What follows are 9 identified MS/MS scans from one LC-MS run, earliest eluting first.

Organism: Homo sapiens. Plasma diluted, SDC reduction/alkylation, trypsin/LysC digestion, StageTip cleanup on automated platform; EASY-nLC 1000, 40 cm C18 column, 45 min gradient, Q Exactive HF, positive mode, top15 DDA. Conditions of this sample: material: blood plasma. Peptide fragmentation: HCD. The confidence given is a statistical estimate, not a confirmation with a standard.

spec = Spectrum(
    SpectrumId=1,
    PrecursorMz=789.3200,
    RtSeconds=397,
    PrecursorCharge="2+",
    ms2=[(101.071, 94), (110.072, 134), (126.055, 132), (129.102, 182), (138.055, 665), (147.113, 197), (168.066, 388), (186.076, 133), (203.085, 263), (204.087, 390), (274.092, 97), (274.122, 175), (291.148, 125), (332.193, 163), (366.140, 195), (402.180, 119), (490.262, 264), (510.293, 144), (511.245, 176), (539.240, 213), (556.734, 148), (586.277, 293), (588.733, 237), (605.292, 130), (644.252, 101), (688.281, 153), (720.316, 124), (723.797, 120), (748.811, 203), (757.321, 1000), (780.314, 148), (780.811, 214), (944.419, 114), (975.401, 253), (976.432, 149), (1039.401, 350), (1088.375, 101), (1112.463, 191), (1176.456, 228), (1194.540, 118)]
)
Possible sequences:
* MAAQHGM[Oxidation]DDDGTGQK: 99%
Molecular formula: C60H96N20O26S2
Calculated mass: 1576.6246 Da
Explained intensity: 64%
Peak assignments: y1 +K = 147.113, y3 +GQ = 332.193, y5 +GT = 490.262, y6 +D = 605.292, y7 +D = 720.316, y10 +GM[Oxidation]D = 1039.401, y11 +H = 1176.456, y11++ = 588.733, y13++ +AQ = 688.281, y14++ +A = 723.797, b2 +MA = 203.085, b3 +A = 274.122, b4 +Q = 402.180, b5 +H = 539.240, b10 = 1088.375, y1-H2O = 129.102, y10-CH4SO = 975.401, y11-CH4SO = 1112.463, y11-CH4SO++ = 556.734, y12-NH3++ = 644.252, a5 = 511.245, precursor-CH4SO++ = 757.321, precursor-H2O++ = 780.314, precursor-NH3++ = 780.811, imm. Q = 101.071, imm. H = 110.072

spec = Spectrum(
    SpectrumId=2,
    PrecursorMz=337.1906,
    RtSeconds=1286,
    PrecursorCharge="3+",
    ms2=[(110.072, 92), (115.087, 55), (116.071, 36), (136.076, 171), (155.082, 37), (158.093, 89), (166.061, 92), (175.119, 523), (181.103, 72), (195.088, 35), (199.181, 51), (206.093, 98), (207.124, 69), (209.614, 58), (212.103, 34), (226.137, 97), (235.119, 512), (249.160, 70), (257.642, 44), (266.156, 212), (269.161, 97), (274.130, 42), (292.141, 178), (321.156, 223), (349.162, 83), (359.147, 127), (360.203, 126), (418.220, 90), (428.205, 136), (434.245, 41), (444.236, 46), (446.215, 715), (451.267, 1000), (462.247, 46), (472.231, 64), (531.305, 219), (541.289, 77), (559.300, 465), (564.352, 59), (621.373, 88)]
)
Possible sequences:
* PHGPGLIYR: 99%
Molecular formula: C47H72N14O11
Calculated mass: 1008.5505 Da
Explained intensity: 80%
Peak assignments: y1 +R = 175.119, y3 +IY = 451.267, y3++ = 226.137, y4 +L = 564.352, y5 +G = 621.373, b2 +PH = 235.119, b3 +G = 292.141, b5 +PG = 446.215, b6 +L = 559.300, y1-NH3 = 158.093, y2-NH3 = 321.156, y3-NH3 = 434.245, b3-H2O = 274.130, b5-H2O = 428.205, b6-H2O = 541.289, a2 = 207.124, a5 = 418.220, a6 = 531.305, internal GP = 155.082, internal HG = 195.088, internal GPG = 212.103, internal HGPG = 349.162, imm. H = 110.072, imm. Y = 136.076

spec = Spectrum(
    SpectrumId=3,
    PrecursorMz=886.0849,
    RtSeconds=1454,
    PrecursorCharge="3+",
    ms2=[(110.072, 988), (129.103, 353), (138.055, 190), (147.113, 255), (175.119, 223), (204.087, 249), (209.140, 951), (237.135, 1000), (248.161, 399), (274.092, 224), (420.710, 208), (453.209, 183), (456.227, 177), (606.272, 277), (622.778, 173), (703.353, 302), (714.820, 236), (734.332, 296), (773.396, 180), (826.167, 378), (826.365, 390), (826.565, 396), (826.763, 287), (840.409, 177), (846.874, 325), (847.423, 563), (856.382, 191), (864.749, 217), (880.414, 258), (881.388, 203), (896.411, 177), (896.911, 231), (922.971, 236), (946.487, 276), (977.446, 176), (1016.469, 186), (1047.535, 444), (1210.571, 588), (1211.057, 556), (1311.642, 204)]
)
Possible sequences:
* HVTDHIHAGM[Oxidation]ETTYTVLQNEDTK: 99%
Molecular formula: C112H174N32O41S
Calculated mass: 2655.2235 Da
Explained intensity: 66%
Peak assignments: y1 +K = 147.113, y2 +T = 248.161, y5 +NED = 606.272, y6 +Q = 734.332, y7 +L = 847.423, y8 +V = 946.487, y9 +T = 1047.535, y11 +TY = 1311.642, y17++ = 977.446, b2 +HV = 237.135, b4 +TD = 453.209, b6 +HI = 703.353, b7 +H = 840.409, b7++ = 420.710, b8++ +A = 456.227, b11++ +GM[Oxidation]E = 622.778, y1-H2O = 129.103, b13-H2O++ = 714.820, b15-H2O++ = 846.874, b16-H2O++ = 896.411, a2 = 209.140, precursor-CH4SO+++ = 864.749, precursor-NH3+++ = 880.414, imm. H = 110.072, b16-H2O++ isotope = 896.911

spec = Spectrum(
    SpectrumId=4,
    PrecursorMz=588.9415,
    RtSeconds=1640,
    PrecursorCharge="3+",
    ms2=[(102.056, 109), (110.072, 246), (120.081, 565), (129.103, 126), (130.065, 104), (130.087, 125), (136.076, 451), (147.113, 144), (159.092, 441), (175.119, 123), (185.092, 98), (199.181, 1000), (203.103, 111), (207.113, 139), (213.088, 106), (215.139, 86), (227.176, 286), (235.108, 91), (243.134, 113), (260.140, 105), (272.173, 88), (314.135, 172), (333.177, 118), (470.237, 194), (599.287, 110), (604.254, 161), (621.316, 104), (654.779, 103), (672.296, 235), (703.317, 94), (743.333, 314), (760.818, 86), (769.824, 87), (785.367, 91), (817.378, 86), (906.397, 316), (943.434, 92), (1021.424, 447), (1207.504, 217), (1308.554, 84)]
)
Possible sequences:
* IIETTWDYASDHGEK: 99%
Molecular formula: C78H113N19O28
Calculated mass: 1763.8002 Da
Explained intensity: 76%
Peak assignments: y1 +K = 147.113, y3 +GE = 333.177, y4 +H = 470.237, y6 +SD = 672.296, y7 +A = 743.333, y8 +Y = 906.397, y9 +D = 1021.424, y10 +W = 1207.504, y10++ = 604.254, y11 +T = 1308.554, y11++ = 654.779, y13++ +ET = 769.824, b2 +II = 227.176, y1-H2O = 129.103, y1-NH3 = 130.087, y13-H2O++ = 760.818, a2 = 199.181, internal TT-H2O = 185.092, internal TT = 203.103, internal YA-CO = 207.113, internal IE-CO = 215.139, internal YA = 235.108, internal IE = 243.134, imm. E = 102.056, imm. H = 110.072, imm. Y = 136.076, imm. W = 159.092

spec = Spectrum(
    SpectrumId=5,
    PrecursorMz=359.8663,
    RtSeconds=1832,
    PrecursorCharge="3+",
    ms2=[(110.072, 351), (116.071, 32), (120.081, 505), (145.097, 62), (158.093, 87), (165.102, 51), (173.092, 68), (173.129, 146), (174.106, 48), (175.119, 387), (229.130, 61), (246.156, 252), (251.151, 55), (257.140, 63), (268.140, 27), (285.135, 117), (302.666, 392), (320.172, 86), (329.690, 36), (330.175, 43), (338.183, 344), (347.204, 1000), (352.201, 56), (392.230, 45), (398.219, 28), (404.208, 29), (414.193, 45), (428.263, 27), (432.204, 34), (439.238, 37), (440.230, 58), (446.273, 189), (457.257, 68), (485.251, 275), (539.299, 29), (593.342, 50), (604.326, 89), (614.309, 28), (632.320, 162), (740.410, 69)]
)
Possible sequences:
* SLHFFVTAR: 99%
Molecular formula: C51H76N14O12
Calculated mass: 1076.5767 Da
Explained intensity: 87%
Peak assignments: y1 +R = 175.119, y2 +A = 246.156, y3 +T = 347.204, y3++ = 174.106, y4 +V = 446.273, y5 +F = 593.342, y6 +F = 740.410, y7++ +H = 439.238, b3 +SLH = 338.183, b4 +F = 485.251, b5 +F = 632.320, y1-NH3 = 158.093, y2-NH3 = 229.130, y3-NH3 = 330.175, y3-H2O++ = 165.102, y4-H2O = 428.263, b3-H2O = 320.172, b5-H2O = 614.309, a2 = 173.129, a4 = 457.257, a5 = 604.326, precursor++ = 539.299, internal TA-CO = 145.097, internal TA = 173.092, internal LH = 251.151, internal HF-CO = 257.140, internal HF = 285.135, internal LHF = 398.219, internal HFF = 432.204, imm. H = 110.072, imm. F = 120.081

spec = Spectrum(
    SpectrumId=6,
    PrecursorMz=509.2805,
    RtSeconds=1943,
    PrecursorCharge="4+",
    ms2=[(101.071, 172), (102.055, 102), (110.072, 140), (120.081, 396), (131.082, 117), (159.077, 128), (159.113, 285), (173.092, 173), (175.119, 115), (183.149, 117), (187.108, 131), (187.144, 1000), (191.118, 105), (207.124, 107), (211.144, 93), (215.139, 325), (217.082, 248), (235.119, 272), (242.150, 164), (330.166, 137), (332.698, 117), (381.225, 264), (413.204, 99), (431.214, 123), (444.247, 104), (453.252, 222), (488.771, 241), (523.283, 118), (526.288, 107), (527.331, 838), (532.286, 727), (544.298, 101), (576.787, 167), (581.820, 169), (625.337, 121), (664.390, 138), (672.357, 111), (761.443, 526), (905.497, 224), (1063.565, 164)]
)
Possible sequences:
* TISELQLSVSAGSPHPAIAR: 99%
Molecular formula: C88H148N26O29
Calculated mass: 2033.0906 Da
Explained intensity: 88%
Peak assignments: y1 +R = 175.119, y5 = 527.331, y6 +H = 664.390, y6++ = 332.698, y7 +P = 761.443, y7++ = 381.225, y9 +GS = 905.497, y9++ = 453.252, y10++ +A = 488.771, y11 +S = 1063.565, y11++ = 532.286, y12++ +V = 581.820, y13++ +S = 625.337, b2 +TI = 215.139, b4 +SE = 431.214, b5 +L = 544.298, b6 +Q = 672.357, y9-H2O++ = 444.247, y11-H2O++ = 523.283, b4-H2O = 413.204, b5-H2O = 526.288, a2 = 187.144, internal SA-CO = 131.082, internal SA = 159.077, internal SV-CO = 159.113, internal SV = 187.108, internal PH-CO = 207.124, internal SE = 217.082, internal PH = 235.119, internal LQ = 242.150, internal ISE = 330.166, imm. Q = 101.071, imm. E = 102.055, imm. H = 110.072

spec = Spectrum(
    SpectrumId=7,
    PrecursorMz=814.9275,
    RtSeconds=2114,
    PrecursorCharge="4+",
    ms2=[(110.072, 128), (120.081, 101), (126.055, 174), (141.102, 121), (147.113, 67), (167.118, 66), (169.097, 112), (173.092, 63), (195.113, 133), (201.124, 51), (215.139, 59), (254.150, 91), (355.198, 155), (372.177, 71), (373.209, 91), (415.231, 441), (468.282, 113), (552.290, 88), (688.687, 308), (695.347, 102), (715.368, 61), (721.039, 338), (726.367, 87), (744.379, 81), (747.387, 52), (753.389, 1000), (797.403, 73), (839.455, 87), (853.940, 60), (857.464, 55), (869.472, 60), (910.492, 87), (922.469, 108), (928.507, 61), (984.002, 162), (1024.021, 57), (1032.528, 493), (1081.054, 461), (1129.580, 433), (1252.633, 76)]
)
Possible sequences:
* ATVTIEELAAPPPPVLMHHGESSQVLHPGNK: 90%
Molecular formula: C144H230N40O44S
Calculated mass: 3255.6710 Da
Explained intensity: 90%
Peak assignments: y1 +K = 147.113, y4 +PGN = 415.231, y5 +H = 552.290, y12 = 1252.633, y13++ +H = 695.347, y18++ = 984.002, y19++ +P = 1032.528, y19+++ = 688.687, y20++ +P = 1081.054, y20+++ = 721.039, y21++ +P = 1129.580, y21+++ = 753.389, b2 +AT = 173.092, b4 +VT = 373.209, b7 +IEE = 744.379, b8 +L = 857.464, b9 +A = 928.507, y19-NH3++ = 1024.021, b3-H2O = 254.150, b4-H2O = 355.198, b5-H2O = 468.282, b7-H2O = 726.367, b8-H2O = 839.455, b9-H2O = 910.492, internal AP-CO = 141.102, internal PP-CO = 167.118, internal AP = 169.097, internal PP = 195.113, internal TV = 201.124, internal TI = 215.139, internal IEE = 372.177, internal PVLMHH = 715.368, imm. H = 110.072

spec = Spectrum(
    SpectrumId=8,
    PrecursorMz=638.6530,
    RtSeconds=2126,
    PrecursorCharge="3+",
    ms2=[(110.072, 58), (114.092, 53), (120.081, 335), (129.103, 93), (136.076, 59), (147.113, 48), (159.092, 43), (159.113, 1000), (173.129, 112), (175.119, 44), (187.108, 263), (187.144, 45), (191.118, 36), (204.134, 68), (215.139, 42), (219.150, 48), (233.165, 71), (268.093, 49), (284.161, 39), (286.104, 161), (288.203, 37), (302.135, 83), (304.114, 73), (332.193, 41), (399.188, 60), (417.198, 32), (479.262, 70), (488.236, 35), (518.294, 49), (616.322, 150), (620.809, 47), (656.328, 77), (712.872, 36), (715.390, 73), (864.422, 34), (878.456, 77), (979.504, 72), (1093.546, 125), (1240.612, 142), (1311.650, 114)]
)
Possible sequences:
* SVDSTLAFNTYVHFQGK: 99%
Molecular formula: C87H128N22O27
Calculated mass: 1912.9319 Da
Explained intensity: 83%
Peak assignments: y1 +K = 147.113, y2 +G = 204.134, y3 +Q = 332.193, y4 +F = 479.262, y5 +H = 616.322, y6 +V = 715.390, y7 +Y = 878.456, y8 +T = 979.504, y9 +N = 1093.546, y10 +F = 1240.612, y10++ = 620.809, y11 +A = 1311.650, y11++ = 656.328, y12++ +L = 712.872, y15++ +DST = 864.422, b2 +SV = 187.108, b3 +D = 302.135, y1-H2O = 129.103, a2 = 159.113, internal TL-CO = 187.144, internal TL = 215.139, internal DST-H2O = 286.104, internal DST = 304.114, internal DSTL = 417.198, imm. H = 110.072, imm. F = 120.081, imm. Y = 136.076

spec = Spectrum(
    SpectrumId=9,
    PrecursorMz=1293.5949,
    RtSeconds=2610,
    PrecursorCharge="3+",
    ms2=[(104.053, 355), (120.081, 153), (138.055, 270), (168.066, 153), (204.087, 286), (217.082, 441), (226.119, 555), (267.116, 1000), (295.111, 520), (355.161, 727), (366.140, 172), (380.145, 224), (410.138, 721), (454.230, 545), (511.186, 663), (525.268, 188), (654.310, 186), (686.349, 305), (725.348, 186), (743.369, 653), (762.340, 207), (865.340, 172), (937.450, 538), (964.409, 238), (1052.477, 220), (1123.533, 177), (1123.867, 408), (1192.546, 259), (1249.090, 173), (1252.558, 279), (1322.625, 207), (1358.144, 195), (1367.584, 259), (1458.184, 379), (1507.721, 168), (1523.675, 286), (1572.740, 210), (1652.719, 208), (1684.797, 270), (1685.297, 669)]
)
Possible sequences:
* MYDTPQEVAEAFLSSLTETIEGVDAEDGHGPGEQQK: 90%
Molecular formula: C165H252N42O64S
Calculated mass: 3877.7476 Da
Explained intensity: 87%
Peak assignments: y6 = 686.349, y7 +G = 743.369, y9 +GH = 937.450, y10 +D = 1052.477, y12 +AE = 1252.558, y13 +D = 1367.584, y15 +GV = 1523.675, y15++ = 762.340, y16 +E = 1652.719, y23++ = 1192.546, y24++ +L = 1249.090, y25++ +F = 1322.625, y26++ +A = 1358.144, y28++ +AE = 1458.184, y29++ +V = 1507.721, y32++ +PQE = 1684.797, b2 +MY = 295.111, b3 +D = 410.138, b4 +T = 511.186, b7 +PQE = 865.340, b8 +V = 964.409, a2 = 267.116, internal DT = 217.082, internal PQ = 226.119, internal PQE = 355.161, internal YDT = 380.145, internal PQEV = 454.230, internal PQEVA = 525.268, internal PQEVAE = 654.310, imm. M = 104.053, imm. F = 120.081, y32++ isotope = 1685.297